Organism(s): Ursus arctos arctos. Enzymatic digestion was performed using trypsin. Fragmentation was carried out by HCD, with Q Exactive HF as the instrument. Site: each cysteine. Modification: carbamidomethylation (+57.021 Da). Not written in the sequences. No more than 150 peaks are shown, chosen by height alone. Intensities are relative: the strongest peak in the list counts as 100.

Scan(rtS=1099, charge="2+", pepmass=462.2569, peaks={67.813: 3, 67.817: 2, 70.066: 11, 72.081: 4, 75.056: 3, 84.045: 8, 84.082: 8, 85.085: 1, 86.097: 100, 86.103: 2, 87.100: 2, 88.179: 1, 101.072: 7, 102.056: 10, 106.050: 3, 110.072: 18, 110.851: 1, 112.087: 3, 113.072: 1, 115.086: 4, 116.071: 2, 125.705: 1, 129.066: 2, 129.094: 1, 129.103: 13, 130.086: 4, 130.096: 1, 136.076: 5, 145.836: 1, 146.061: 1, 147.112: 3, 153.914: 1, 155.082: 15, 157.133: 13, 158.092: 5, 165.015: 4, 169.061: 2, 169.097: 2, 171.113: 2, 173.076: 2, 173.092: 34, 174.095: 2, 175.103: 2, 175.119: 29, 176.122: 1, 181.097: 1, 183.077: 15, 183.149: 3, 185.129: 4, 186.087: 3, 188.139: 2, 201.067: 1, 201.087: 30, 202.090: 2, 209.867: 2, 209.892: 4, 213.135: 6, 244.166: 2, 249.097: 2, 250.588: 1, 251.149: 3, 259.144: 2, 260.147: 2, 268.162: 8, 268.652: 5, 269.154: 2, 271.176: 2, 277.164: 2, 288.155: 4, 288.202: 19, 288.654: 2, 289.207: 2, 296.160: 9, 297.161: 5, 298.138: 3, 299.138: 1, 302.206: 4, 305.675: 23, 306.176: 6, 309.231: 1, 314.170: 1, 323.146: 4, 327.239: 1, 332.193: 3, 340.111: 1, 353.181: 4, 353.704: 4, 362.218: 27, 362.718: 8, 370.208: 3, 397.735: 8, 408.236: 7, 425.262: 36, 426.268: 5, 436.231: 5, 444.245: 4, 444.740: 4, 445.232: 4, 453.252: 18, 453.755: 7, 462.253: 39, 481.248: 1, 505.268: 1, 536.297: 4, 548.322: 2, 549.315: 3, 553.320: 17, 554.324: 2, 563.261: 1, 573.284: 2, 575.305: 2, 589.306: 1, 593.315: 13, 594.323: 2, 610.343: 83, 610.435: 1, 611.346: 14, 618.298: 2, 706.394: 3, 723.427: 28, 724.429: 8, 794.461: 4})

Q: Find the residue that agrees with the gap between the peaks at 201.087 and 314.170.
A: The separation is 113.083, consistent with leucine or isoleucine (L/I) at residue mass 113.084.

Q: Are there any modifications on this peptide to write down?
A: No, there is none to report.

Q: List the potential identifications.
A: EALGQHLR
Match confidence: firm, 99%
Alternative assignments: nothing close

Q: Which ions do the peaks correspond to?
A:
- 84.045: imm. E-18
- 86.097: imm. L/I
- 87.100: imm. L/I isotope
- 101.072: imm. Q
- 102.056: a1
- 110.072: imm. H
- 112.087: imm. R-17
- 157.133: internal-AL-28
- 158.092: y1-17
- 171.113: internal-LG
- 173.092: a2
- 174.095: a2 isotope
- 175.119: y1
- 176.122: y1 isotope
- 183.077: b2-18
- 185.129: internal-AL
- 186.087: internal-GQ
- 201.087: b2
- 202.090: b2 isotope
- 251.149: internal-HL
- 268.652: y4-17^2
- 269.154: y4-17^2 isotope
- 271.176: y2-17
- 277.164: y4^2
- 288.202: y2
- 289.207: y2 isotope
- 296.160: b3-18
- 305.675: y5^2
- 306.176: y5^2 isotope
- 314.170: b3
- 323.146: internal-GQH
- 353.181: b4-18
- 353.704: y6-17^2
- 362.218: y6^2
- 362.718: y6^2 isotope
- 370.208: internal-ALGQ
- 397.735: y7^2
- 408.236: y3-17
- 425.262: y3
- 426.268: y3 isotope
- 436.231: internal-LGQH
- 453.252: p-18^2
- 453.755: p-18^2 isotope
- 462.253: p^2
- 536.297: y4-17
- 553.320: y4
- 554.324: y4 isotope
- 593.315: y5-17
- 594.323: y5-17 isotope
- 610.343: y5
- 611.346: y5 isotope
- 618.298: b6-18
- 706.394: y6-17
- 723.427: y6
- 724.429: y6 isotope
- 794.461: y7

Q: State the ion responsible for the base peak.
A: Peak at m/z 86.097, assigned imm. L/I: the immonium ion of leucine or isoleucine.